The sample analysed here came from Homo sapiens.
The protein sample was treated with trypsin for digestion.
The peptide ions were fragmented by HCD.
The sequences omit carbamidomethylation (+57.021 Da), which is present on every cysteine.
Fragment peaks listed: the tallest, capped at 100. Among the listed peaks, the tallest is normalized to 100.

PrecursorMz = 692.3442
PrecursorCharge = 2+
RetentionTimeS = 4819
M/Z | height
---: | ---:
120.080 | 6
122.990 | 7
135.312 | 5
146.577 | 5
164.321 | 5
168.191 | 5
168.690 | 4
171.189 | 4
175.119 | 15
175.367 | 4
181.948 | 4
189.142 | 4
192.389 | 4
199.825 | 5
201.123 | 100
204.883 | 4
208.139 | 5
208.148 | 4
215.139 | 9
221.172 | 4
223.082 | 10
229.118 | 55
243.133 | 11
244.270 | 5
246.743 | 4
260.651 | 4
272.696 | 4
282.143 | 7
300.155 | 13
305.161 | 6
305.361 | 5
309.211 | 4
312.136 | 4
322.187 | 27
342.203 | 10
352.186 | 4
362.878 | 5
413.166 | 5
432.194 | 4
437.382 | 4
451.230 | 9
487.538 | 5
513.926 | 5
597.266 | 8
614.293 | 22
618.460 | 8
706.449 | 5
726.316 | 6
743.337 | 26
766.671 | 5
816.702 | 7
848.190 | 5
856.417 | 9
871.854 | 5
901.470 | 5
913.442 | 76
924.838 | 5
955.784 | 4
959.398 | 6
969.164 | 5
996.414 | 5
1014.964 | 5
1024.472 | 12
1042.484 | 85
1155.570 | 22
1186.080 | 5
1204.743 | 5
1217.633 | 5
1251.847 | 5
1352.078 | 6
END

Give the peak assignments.
175.119  y1 +R
322.187  y2 +F
451.230  y3 +E
614.293  y4 +Y
743.337  y5 +E
856.417  y6 +L
913.442  y7 +G
1042.484  y8 +E
1155.570  y9 +I
229.118  b2 +N[Deamidated]L
342.203  b3 +I
305.161  y2-NH3
597.266  y4-NH3
726.316  y5-NH3
1024.472  y8-H2O
201.123  a2
215.139  internal IE-CO
243.133  internal IE
282.143  internal IEG-H2O
300.155  internal IEG
120.080  imm(F)

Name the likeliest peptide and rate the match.
N[Deamidated]LIEGLEYEFR
Confidence in the match: high

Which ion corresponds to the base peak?
m/z 201.123 is identified as a2, representing the first 2 residues (NL), charge 1+, minus CO.

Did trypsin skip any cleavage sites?
Missed sites: 0.